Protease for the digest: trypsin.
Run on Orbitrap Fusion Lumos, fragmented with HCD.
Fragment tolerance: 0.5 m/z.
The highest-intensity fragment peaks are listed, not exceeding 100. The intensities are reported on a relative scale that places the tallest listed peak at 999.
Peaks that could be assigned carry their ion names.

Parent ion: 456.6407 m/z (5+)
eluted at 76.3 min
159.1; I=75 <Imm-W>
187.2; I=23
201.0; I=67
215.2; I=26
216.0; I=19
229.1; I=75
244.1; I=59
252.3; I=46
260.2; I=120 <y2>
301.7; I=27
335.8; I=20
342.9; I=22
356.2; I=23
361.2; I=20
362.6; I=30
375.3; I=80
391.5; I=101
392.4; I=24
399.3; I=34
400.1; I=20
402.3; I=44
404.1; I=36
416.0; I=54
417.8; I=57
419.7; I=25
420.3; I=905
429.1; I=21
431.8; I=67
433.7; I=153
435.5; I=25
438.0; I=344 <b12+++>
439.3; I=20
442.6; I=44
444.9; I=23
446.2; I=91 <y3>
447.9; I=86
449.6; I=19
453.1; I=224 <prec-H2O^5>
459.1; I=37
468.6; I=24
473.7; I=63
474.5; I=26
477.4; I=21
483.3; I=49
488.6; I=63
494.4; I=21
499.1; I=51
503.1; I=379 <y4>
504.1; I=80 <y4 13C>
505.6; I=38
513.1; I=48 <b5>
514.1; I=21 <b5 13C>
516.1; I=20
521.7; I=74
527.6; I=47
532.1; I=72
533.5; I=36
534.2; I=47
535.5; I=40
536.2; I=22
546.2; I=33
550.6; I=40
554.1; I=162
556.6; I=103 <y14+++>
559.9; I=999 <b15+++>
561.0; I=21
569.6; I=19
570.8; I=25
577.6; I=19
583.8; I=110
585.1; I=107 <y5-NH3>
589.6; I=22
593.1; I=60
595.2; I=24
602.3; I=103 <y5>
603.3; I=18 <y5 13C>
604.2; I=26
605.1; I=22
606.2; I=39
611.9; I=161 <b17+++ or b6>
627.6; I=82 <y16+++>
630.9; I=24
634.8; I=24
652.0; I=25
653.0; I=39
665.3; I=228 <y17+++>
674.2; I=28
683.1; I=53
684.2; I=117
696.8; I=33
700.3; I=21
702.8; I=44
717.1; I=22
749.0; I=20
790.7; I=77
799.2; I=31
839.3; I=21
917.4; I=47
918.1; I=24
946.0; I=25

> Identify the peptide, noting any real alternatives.
PGMLNVHLLPHTHDDVGWLK
Probability: 0.99